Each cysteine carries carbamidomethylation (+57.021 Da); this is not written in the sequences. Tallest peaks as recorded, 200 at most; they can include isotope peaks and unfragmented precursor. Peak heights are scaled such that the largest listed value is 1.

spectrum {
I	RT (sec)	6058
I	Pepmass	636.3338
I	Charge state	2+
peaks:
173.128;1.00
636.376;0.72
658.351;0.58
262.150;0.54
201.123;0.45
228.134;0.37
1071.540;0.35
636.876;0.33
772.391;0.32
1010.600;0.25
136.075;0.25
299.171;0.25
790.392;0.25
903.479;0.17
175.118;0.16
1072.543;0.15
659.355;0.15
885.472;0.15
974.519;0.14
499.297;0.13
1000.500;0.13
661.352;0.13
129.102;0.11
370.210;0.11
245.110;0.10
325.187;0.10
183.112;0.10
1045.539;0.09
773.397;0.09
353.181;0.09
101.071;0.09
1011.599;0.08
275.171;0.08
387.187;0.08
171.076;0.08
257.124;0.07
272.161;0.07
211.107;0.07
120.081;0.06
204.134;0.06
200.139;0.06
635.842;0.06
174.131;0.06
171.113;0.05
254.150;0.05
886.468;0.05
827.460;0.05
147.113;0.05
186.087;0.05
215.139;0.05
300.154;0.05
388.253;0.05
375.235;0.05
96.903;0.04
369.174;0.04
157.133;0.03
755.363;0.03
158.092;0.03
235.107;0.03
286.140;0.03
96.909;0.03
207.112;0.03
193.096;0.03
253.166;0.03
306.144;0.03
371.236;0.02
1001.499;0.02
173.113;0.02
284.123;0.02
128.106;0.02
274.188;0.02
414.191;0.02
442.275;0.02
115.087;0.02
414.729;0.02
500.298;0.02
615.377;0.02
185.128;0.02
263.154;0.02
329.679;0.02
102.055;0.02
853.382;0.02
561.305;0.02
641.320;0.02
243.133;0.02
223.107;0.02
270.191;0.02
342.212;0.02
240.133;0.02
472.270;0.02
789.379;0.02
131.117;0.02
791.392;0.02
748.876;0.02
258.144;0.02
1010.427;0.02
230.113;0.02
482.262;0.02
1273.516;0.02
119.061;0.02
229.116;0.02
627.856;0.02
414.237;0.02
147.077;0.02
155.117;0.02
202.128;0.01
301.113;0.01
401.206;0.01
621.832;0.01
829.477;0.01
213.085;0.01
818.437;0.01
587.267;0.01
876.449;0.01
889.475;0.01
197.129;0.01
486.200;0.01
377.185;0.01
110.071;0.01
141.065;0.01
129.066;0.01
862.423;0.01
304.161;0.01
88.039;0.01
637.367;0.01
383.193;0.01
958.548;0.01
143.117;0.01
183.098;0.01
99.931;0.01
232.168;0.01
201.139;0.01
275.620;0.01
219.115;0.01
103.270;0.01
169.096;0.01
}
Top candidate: TVADLNPGEISR
Est. probability: 0.99
Other possibilities: n/a
Molecular formula: C53H90N16O20
Precursor mass error: +1.0 ppm
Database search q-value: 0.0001
Fragment ions:
* 88.039 = imm(D)
* 102.055 = imm(E)
* 143.117 = internal-VA-CO
* 158.092 = y1-NH3
* 171.113 = internal-VA
* 173.128 = a2
* 174.131 = a2 isotope
* 175.118 = y1
* 183.112 = b2-H2O
* 201.123 = b2
* 202.128 = b2 isotope
* 215.139 = internal-EI-CO
* 229.116 = internal-DL
* 243.133 = internal-EI
* 254.150 = b3-H2O
* 262.150 = y2
* 263.154 = y2 isotope
* 272.161 = b3
* 284.123 = internal-PGE
* 286.140 = internal-VAD
* 300.154 = internal-ADL
* 325.187 = internal-LNP
* 329.679 = y6²⁺
* 369.174 = b4-H2O
* 375.235 = y3
* 387.187 = b4
* 482.262 = b5-H2O
* 561.305 = y5
* 641.320 = y6-NH3
* 658.351 = y6
* 659.355 = y6 isotope
* 755.363 = y7-NH3
* 772.391 = y7
* 773.397 = y7 isotope
* 885.472 = y8
* 886.468 = y8 isotope
* 1000.500 = y9
* 1001.499 = y9 isotope
* 1071.540 = y10
* 1072.543 = y10 isotope
Looks chimeric with: LNAAIEGTDLAGK/2 at m/z 636.84, with y1 147.113, y2 204.134, b2 228.134, y3 275.171, b3 299.171, b4 370.210, y4 388.253, y7 661.352, y8 790.392, y9 903.479, y10 974.519

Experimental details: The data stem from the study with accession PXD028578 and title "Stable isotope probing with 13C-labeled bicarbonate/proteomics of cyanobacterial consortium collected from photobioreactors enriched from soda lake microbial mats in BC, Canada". Recorded for this sample: organism: cyanobacterial consortium (Candidatus Phormidium alkaliphilum with heterotrophic bacteria); material: cell pellet; treatment: 13C-bicarbonate (2% 13C); setting: stirred photobioreactor, 16:8 h light:dark. The proteins were cleaved with trypsin. Setup: Q Exactive, HCD.